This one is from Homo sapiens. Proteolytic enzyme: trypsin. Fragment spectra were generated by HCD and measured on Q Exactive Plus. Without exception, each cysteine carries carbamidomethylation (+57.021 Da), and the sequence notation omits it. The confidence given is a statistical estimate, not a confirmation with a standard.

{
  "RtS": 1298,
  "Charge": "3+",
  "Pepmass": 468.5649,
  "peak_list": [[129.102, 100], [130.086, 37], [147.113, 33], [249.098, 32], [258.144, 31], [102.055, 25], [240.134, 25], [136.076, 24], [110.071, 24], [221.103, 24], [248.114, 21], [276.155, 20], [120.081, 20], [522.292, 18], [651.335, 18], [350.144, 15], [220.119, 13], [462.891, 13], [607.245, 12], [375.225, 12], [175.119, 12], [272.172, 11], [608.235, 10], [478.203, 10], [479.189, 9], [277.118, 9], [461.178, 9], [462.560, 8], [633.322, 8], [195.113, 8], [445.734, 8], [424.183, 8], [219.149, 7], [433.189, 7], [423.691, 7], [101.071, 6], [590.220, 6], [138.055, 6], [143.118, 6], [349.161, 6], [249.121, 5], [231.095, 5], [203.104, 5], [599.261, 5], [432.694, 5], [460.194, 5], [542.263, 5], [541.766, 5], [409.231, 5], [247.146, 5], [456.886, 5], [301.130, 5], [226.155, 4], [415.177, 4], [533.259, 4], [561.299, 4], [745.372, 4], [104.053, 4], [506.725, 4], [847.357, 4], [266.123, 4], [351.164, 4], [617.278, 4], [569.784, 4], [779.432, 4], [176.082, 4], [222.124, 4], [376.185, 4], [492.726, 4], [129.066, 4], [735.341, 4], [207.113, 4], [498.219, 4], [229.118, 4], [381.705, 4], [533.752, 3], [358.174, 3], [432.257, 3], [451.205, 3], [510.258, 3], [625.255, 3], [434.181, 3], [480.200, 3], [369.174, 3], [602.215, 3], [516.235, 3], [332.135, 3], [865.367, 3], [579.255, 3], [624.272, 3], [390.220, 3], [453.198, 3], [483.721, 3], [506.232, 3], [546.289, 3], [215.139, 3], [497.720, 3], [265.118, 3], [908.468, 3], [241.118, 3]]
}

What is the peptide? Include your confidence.
QHTEEKEFVEK, confident, 99%

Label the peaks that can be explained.
a1 101.071
imm E 102.055
imm H 110.071
imm F 120.081
y1-18 129.102
y1-17 130.086
y1 147.113
int. FV-28 219.149
int. VE 229.118
int. FV 247.146
b2-18 248.114
b2-17 249.098
int. EF-28 249.121
y2-18 258.144
b2 266.123
y2 276.155
int. EF 277.118
b3-18 349.161
b3-17 350.144
int. EFV-18 358.174
y3 375.225
int. EFV 376.185
y6-17^2+ 381.705
y6^2+ 390.220
b7-18^2+ 432.694
b7-17^2+ 433.189
y7-18^2+ 445.734
precursor-18^3+ 462.560
precursor-17^3+ 462.891
b4-18 478.203
b4-17 479.189
b8-18^2+ 506.232
b8-17^2+ 506.725
y8-18^2+ 510.258
y4 522.292
y9^2+ 569.784
b5-18 607.245
b5-17 608.235
b5 625.255
y5-18 633.322
y5 651.335
b6-18 735.341
y6 779.432
b7-17 865.367
y7 908.468

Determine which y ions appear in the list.
y1, y2, y3, y4, y5, y6, y7 and y9.

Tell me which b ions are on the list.
b2 and b5.

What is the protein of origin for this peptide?
Ral GTPase-activating protein subunit alpha-1 (RALGAPA1, Q6GYQ0), residues 1728 to 1738.